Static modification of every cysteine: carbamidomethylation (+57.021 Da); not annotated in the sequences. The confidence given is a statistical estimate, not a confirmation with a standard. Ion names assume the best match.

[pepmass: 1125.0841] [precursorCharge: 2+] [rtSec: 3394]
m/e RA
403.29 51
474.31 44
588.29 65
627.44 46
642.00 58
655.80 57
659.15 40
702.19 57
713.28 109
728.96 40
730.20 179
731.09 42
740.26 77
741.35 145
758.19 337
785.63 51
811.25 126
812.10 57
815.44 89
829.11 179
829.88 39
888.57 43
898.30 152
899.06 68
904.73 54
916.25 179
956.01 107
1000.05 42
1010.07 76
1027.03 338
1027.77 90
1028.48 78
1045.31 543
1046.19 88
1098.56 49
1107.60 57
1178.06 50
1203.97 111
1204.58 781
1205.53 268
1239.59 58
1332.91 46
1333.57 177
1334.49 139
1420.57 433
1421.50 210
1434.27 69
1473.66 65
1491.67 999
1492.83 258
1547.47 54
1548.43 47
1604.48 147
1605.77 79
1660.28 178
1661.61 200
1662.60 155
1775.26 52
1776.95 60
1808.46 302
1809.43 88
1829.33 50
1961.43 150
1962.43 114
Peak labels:
* 702.19 = y6
* 815.44 = y7
* 1107.60 = y9
* 1204.58 = y10
* 1333.57 = y11
* 1420.57 = y12
* 1491.67 = y13
* 1604.48 = y14
* 1661.61 = y15
* 1808.46 = y16
* 904.73 = y16++
* 588.29 = b6
* 758.19 = b8
* 829.11 = b9
* 916.25 = b10
* 1045.31 = b11
* 1547.47 = b15
* 1473.66 = y13-H2O
* 740.26 = b8-H2O
* 741.35 = b8-NH3
* 811.25 = b9-H2O
* 898.30 = b10-H2O
* 1028.48 = b11-NH3
* 730.20 = a8
* 1046.19 = b11 isotope
* 1205.53 = y10 isotope
* 1334.49 = y11 isotope
* 1421.50 = y12 isotope
* 1492.83 = y13 isotope
* 1548.43 = b15 isotope
* 1662.60 = y15 isotope
* 1809.43 = y16 isotope
Hits:
1. AGVNVFGIASEPYELLDADLR (confident)
Modifications: none
Chemical formula: C101H157N25O33
Calculated mass: 2248.1376 Da
Error: +7.1 ppm
Bond coverage: 10 of 20
Order not shown by the fragments: A1-V5, Y13-E14, L16-R21

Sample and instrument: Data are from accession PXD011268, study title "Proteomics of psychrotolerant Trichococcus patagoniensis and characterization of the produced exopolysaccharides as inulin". Sample source (organism): Trichococcus patagoniensis. Cells lysed by French press; 40 µg protein run briefly on SDS gel, Coomassie stained, reduced and carbamidomethylated, cut into 4 slices, in-gel trypsin digestion; nanoLC–LTQ-Orbitrap XL MS/MS. Experimental condition: strain: DSM 18806T; material: cells; treatment: growth at 30 °C; extract: French press lysate, in-gel tryptic digest; fraction: gel slice c. Protein digestion was performed with trypsin. Fragmentation mode: CID. Fragment tolerance: 0.5 m/z.